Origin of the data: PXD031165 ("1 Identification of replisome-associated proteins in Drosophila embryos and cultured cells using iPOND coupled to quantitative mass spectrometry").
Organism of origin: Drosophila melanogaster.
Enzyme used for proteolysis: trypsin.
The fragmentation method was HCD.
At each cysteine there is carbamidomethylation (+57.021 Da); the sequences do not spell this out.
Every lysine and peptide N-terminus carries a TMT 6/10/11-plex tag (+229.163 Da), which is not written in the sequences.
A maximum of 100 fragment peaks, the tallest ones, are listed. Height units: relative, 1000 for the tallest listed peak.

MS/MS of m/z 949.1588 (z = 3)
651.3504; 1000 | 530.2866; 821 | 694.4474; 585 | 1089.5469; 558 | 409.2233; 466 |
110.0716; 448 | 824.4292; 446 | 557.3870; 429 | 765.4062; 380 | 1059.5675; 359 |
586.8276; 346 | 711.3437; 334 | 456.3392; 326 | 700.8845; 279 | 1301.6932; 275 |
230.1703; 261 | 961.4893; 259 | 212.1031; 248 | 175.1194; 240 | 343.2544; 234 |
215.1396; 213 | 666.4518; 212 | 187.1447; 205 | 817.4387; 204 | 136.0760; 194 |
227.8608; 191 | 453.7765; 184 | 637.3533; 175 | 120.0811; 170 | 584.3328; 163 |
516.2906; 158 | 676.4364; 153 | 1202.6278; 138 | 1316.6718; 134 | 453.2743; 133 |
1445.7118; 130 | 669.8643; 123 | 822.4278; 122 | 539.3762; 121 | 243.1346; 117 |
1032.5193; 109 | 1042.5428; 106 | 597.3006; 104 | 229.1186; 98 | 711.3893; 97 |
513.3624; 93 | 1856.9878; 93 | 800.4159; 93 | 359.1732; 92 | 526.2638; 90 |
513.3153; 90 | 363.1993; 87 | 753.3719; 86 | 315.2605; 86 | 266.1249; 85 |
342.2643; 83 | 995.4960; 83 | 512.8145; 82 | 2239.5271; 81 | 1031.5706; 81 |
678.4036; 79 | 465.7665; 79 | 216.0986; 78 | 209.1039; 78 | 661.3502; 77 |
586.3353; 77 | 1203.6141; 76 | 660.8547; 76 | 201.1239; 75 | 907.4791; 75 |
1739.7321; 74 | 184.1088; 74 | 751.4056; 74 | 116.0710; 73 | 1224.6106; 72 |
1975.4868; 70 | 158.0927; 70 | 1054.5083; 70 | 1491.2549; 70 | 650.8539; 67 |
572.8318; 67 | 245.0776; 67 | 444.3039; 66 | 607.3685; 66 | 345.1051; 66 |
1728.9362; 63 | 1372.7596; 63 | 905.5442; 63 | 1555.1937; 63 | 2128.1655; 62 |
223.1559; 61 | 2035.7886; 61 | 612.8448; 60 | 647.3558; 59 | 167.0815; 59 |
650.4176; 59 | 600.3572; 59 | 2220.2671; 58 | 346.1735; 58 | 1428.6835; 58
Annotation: 651.3504 -> b9^2+; 530.2866 -> b7^2+; 1089.5469 -> y10; 409.2233 -> b5^2+; 110.0716 -> Imm-H; 824.4292 -> y7; 765.4062 -> b11^2+; 1059.5675 -> b7; 586.8276 -> b8^2+; 711.3437 -> y6; 700.8845 -> b10^2+; 1301.6932 -> b9; 230.1703 -> whole tag; 961.4893 -> y8; 175.1194 -> y1; 215.1396 -> LE-CO internal; 817.4387 -> b5; 136.0760 -> Imm-Y; 584.3328 -> b3-NH3; 1202.6278 -> y11; 1316.6718 -> y12; 1445.7118 -> y13; 822.4278 -> b12^2+; 243.1346 -> LE internal; 1032.5193 -> y9; 1042.5428 -> b7-NH3; 597.3006 -> y5; 229.1186 -> DL internal; 800.4159 -> b5-NH3; 526.2638 -> y4; 363.1993 -> y3; 266.1249 -> GAH internal; 1031.5706 -> a7; 465.7665 -> b6^2+; 216.0986 -> SQ internal; 209.1039 -> AH internal; 201.1239 -> DL-CO internal; 907.4791 -> b14^2+; 158.0927 -> y1-NH3; 346.1735 -> y3-NH3; 1428.6835 -> y13-NH3
ID: RSQTDLELEVENLGAHLNAYTSR (very high)
PTMs: only the fixed ones
Chemical formula: C118[13C]4H198N35[15N]O42
Explained intensity: 58%
Cleavages seen: 17 of 22
From protein: Mitochondrial-processing peptidase subunit beta (UQCR-C1, Q9VFF0)
Protein's organism: Drosophila melanogaster
Stretches of unproven order: R1-D5, T21-S22